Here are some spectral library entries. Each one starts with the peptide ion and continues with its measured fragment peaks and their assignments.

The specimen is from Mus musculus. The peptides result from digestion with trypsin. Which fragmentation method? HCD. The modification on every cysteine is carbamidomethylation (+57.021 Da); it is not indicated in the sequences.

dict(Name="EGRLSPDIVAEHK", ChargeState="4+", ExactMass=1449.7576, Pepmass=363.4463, msms=[(102.055, 8, "a1"), (104.053, 9), (110.072, 92, "imm H"), (112.087, 10, "imm R-NH3"), (115.087, 9), (120.081, 30), (129.102, 84, "y1-H2O"), (130.086, 53, "y1-NH3"), (136.076, 26), (141.066, 10), (141.102, 8), (147.113, 66, "y1"), (156.077, 22), (169.133, 11), (173.128, 19), (185.092, 24), (185.165, 59), (199.180, 8), (201.123, 51), (203.122, 8), (205.629, 11), (213.087, 71), (213.160, 14), (221.103, 12), (226.119, 7), (229.118, 9), (229.634, 10), (240.140, 12), (245.113, 8), (249.098, 16), (251.047, 11), (262.140, 51), (266.161, 31, "y2-H2O"), (267.109, 18), (273.135, 12), (284.172, 50, "y2"), (297.167, 13), (301.129, 23), (308.135, 9), (320.135, 7, "internal-AEH-H2O"), (325.162, 100, "b3-H2O"), (326.170, 22, "internal-PDI"), (338.146, 18, "internal-AEH"), (361.208, 16), (386.710, 13), (395.204, 12, "y3-H2O"), (410.251, 35), (413.215, 9, "y3"), (430.186, 9), (438.245, 29, "b4-H2O"), (458.260, 13), (466.241, 7, "y4-H2O"), (484.251, 43, "y4"), (497.283, 26), (507.268, 17), (517.219, 12), (525.278, 41, "b5-H2O"), (535.230, 9), (583.320, 30, "y5"), (626.324, 9), (696.405, 7, "y6"), (737.357, 9, "b7-H2O"), (755.367, 30, "b7"), (811.430, 9, "y7")])
Reliability: 0.99

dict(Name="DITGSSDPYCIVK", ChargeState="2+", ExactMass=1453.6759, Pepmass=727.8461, msms=[(101.071, 4), (102.055, 9), (110.072, 15), (119.082, 4), (120.081, 12), (129.102, 33, "y1-H2O"), (130.086, 24, "y1-NH3"), (131.082, 2, "internal-TG-CO"), (133.061, 4), (134.275, 4), (136.076, 20, "imm Y"), (143.118, 10), (147.113, 28, "y1"), (156.102, 3), (157.061, 3), (159.076, 14, "internal-TG"), (159.092, 3), (165.168, 3), (165.175, 4), (183.113, 2), (187.072, 3), (201.123, 100, "a2"), (201.133, 3), (211.145, 2), (229.118, 19, "b2"), (233.129, 4, "internal-PY-CO"), (235.119, 2), (246.108, 3, "internal-TGS"), (246.127, 5, "internal-CI-CO"), (246.181, 14, "y2"), (261.123, 4, "internal-PY"), (262.087, 3), (272.017, 2), (274.121, 4, "internal-CI"), (323.694, 2), (330.145, 3), (330.165, 3, "b3"), (359.267, 3, "y3"), (392.225, 10), (421.154, 20, "internal-PYC"), (430.157, 4), (443.227, 4), (463.242, 4), (519.295, 11, "y4"), (528.778, 2), (534.237, 11, "internal-PYCI"), (547.503, 2), (554.109, 2), (585.277, 3), (603.822, 2), (633.307, 3, "internal-PYCIV"), (649.306, 5), (779.413, 43, "y6"), (787.394, 3), (797.942, 3), (890.421, 3), (894.437, 4, "y7"), (968.444, 3), (981.467, 3, "y8"), (1080.083, 2), (1125.518, 5, "y10"), (1226.560, 3, "y11"), (1332.576, 3), (1472.602, 2)])
Reliability: 0.99

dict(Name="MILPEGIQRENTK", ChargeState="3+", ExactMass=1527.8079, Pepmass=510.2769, msms=[(101.071, 9, "imm Q"), (102.055, 6, "imm E"), (104.053, 66, "imm M"), (110.072, 7), (115.051, 8), (120.081, 10), (127.087, 13), (129.102, 31, "y1-H2O"), (130.087, 14, "y1-NH3"), (136.076, 8), (143.082, 4), (143.118, 16, "internal-GI-CO"), (147.113, 18, "y1"), (155.082, 3), (171.113, 9, "internal-GI"), (172.116, 41), (173.129, 6), (175.090, 10), (183.149, 10, "internal-LP-CO"), (186.124, 4), (199.108, 19, "internal-PE-CO"), (199.181, 6), (203.085, 7), (204.134, 13), (211.144, 6, "internal-LP"), (217.137, 100, "a2"), (227.103, 15, "internal-PE"), (233.096, 5), (235.119, 4), (242.150, 6, "internal-IQ"), (245.132, 26, "b2"), (246.091, 13), (248.160, 6, "y2"), (261.091, 13), (282.145, 4), (284.124, 9, "internal-PEG"), (314.182, 7), (315.167, 9), (332.128, 10), (332.193, 11), (369.214, 5), (375.133, 14), (391.207, 5, "y10^3+"), (397.208, 4, "internal-LPEG"), (403.230, 14), (446.170, 7), (473.260, 9, "y8^2+"), (474.268, 21), (537.781, 6, "y9^2+"), (541.336, 4), (573.336, 11), (577.796, 4, "y10-NH3^2+"), (586.307, 37, "y10^2+"), (642.849, 8, "y11^2+"), (644.373, 15), (773.415, 10), (775.406, 7, "y6"), (817.414, 6), (924.451, 4), (928.492, 4, "y8-NH3"), (945.512, 23, "y8"), (1057.534, 4, "y9-NH3"), (1074.555, 14, "y9"), (1171.608, 5, "y10")])
Reliability: 0.99

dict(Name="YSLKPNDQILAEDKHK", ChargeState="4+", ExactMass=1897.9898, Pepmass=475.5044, msms=[(101.071, 5, "imm Q"), (102.055, 4, "imm E"), (110.072, 14, "imm H"), (115.087, 3), (116.071, 3), (119.049, 13), (120.081, 9), (129.102, 71, "y1-H2O"), (130.086, 14, "y1-NH3"), (133.043, 3), (136.076, 100, "imm Y"), (143.118, 6), (145.097, 5), (147.044, 4), (147.113, 18, "y1"), (155.081, 3), (156.077, 5), (157.133, 3), (173.092, 4), (173.128, 17), (178.086, 5), (183.149, 3), (185.092, 11), (185.128, 3), (185.165, 7), (199.180, 4), (201.123, 5), (203.121, 3), (212.103, 4), (223.107, 9, "a2"), (226.118, 4), (231.124, 11), (244.128, 4), (251.102, 5, "b2"), (256.129, 3), (258.144, 3), (260.197, 3), (266.113, 3), (266.161, 11, "y2-H2O"), (284.171, 13, "y2"), (327.129, 6, "internal-PND"), (336.687, 3), (344.157, 3), (412.266, 4, "y3"), (416.297, 4), (455.188, 7, "internal-PNDQ"), (472.251, 3), (505.300, 3), (515.366, 4), (527.292, 3, "y4"), (543.314, 3), (563.254, 6), (568.271, 4, "internal-PNDQI"), (576.334, 3), (583.281, 4), (612.419, 3), (656.336, 5, "y5"), (676.342, 5), (677.385, 7), (696.366, 5), (709.354, 3), (727.373, 12, "y6"), (783.398, 6), (840.457, 8, "y7")])
Reliability: 0.99

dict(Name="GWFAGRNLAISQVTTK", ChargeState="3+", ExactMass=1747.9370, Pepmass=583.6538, msms=[(101.071, 12, "imm Q"), (120.081, 54, "imm F"), (129.102, 36, "y1-H2O"), (130.065, 17), (130.087, 21, "y1-NH3"), (132.081, 84), (136.076, 27), (143.118, 7), (147.113, 34, "y1"), (157.134, 6), (159.092, 27, "imm W"), (170.060, 7), (171.092, 8), (183.113, 5, "internal-IS-H2O"), (185.092, 7), (187.087, 61), (198.103, 5), (199.087, 14), (201.124, 7, "internal-IS"), (204.134, 6), (216.098, 22, "internal-SQ"), (216.113, 100, "a2"), (228.134, 5, "internal-NL"), (230.150, 12, "y2-H2O"), (244.108, 94, "b2"), (248.161, 34, "y2"), (249.160, 32), (277.155, 14), (284.176, 5), (311.171, 7), (315.166, 8, "internal-SQV"), (316.187, 7), (349.208, 40, "y3"), (391.176, 7, "b3"), (398.203, 6), (437.738, 6), (448.277, 14, "y4"), (484.300, 6), (491.265, 7), (512.295, 7), (546.279, 6), (563.305, 10), (631.368, 9), (644.373, 9, "y12^2+"), (659.363, 8), (663.312, 7), (663.366, 37, "y6"), (679.891, 20, "y13^2+"), (696.414, 7), (702.406, 6), (730.400, 22), (753.426, 31, "y14^2+"), (776.449, 20, "y7"), (789.380, 8, "b7"), (815.490, 8), (843.484, 16), (847.489, 9, "y8"), (889.482, 6), (911.505, 7), (930.516, 6), (945.505, 10, "a9"), (973.501, 14, "b9"), (1058.576, 13), (1129.649, 10)])
Reliability: 0.99